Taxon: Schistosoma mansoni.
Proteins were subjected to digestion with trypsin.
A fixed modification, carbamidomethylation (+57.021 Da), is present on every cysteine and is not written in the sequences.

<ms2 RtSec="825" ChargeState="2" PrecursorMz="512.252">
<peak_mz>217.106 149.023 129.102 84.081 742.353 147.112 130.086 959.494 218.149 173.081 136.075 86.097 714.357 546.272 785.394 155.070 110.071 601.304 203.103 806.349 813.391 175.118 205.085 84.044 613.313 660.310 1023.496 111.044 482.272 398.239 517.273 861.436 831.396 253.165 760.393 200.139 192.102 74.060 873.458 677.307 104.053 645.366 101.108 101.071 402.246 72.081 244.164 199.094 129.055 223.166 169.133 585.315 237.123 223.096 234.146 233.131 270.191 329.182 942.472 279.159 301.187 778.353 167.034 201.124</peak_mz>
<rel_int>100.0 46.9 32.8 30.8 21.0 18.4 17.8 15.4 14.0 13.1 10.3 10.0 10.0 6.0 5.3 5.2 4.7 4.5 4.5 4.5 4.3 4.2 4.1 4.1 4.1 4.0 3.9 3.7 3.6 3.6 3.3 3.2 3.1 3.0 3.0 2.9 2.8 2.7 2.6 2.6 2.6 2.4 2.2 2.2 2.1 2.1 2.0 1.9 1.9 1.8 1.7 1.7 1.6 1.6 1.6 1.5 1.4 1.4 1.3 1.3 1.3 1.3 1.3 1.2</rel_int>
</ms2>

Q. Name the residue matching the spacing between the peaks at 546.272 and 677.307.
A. Gap: 131.035 | Match: methionine (M) | Residue mass: 131.040

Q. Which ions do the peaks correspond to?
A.
mz,ion
129.102,y1-H2O
84.081,imm K-NH3
742.353,b6-CH4SO
147.112,y1
130.086,y1-NH3
218.149,y2
86.097,imm L/I
546.272,b4
806.349,b6
813.391,b7-CH4SO
84.044,imm E-H2O
613.313,b5-CH4SO
1023.496,precursor
482.272,b4-CH4SO
253.165,b2-NH3
200.139,y2-H2O
677.307,b5
104.053,imm M
101.108,imm K
270.191,b2
329.182,y3-H2O
778.353,a6
201.124,y2-NH3

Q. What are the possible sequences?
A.
- IRM(ox)EMEAK (confidence 98%)

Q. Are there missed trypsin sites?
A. 1 skipped, after R2.